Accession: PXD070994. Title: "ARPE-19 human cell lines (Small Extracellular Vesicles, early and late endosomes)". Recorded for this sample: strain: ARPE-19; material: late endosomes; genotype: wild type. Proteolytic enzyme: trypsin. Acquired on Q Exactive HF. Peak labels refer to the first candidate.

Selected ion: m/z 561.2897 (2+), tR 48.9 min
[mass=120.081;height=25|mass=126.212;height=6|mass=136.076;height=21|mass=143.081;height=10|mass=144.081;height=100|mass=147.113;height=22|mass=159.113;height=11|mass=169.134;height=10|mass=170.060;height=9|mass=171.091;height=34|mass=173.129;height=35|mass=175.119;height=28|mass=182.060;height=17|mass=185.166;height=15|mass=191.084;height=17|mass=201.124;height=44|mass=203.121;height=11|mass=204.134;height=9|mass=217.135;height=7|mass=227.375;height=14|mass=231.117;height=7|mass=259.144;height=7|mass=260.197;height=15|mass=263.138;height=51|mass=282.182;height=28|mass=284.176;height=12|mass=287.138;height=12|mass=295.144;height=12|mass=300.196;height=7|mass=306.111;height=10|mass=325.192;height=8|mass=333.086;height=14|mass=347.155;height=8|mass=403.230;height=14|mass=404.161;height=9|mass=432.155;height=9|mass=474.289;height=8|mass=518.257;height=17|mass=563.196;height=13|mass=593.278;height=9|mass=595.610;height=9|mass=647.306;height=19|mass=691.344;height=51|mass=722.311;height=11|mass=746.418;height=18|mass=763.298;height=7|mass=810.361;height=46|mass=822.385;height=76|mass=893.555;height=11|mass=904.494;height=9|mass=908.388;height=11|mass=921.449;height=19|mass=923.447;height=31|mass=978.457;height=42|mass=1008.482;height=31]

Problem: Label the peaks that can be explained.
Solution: y1 +K = 147.11 | y2 +L = 260.20 | y4 +DV = 474.29 | y6 +GC(+57.02) = 691.34 | y7 +M = 822.39 | y8 +V = 921.45 | y9 +S = 1008.48 | b2 +LS = 201.12 | b3 +V = 300.20 | b3-H2O = 282.18 | a2 = 173.13 | internal GC(+57.02)D = 333.09 | internal GC(+57.02)DV = 432.16

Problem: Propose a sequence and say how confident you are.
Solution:
#1 LSVMGC(+57.02)DVLK	99%